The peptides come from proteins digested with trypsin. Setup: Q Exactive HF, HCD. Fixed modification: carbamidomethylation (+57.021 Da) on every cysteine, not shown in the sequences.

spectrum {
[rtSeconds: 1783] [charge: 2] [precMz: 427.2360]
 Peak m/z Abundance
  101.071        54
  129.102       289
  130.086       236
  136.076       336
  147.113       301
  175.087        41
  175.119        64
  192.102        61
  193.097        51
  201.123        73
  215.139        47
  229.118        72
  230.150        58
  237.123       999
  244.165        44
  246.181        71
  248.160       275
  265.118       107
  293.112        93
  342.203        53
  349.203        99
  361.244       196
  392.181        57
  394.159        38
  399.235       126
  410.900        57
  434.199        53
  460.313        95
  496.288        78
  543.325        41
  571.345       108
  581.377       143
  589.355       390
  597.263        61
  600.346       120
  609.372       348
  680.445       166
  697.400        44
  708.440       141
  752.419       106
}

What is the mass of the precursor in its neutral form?
Computed: 852.457 Da. Method: (m/z − 1.00728) × 2.

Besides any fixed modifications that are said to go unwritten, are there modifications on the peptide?
No modifications to list.

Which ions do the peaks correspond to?
y1 (147.113); y2 (248.160); y3 (361.244); y4 (460.313); y5 (589.355); y6 (752.419); b2 (265.118); b3 (394.159); y1-H2O (129.102); y1-NH3 (130.086); y2-H2O (230.150); y5-H2O (571.345); a2 (237.123); internal EV-CO (201.123); internal LT (215.139); internal EV (229.118); internal YE (293.112); internal EVL (342.203); internal YEV (392.181); Imm-Y (136.076)

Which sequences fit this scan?
TYEVLTK
Estimated confidence: 99%

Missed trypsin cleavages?
Missed sites: 0.

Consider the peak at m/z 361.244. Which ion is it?
Ion: y3. m/z: 361.244. Corresponds to the last 3 residues (LTK), charge 1+.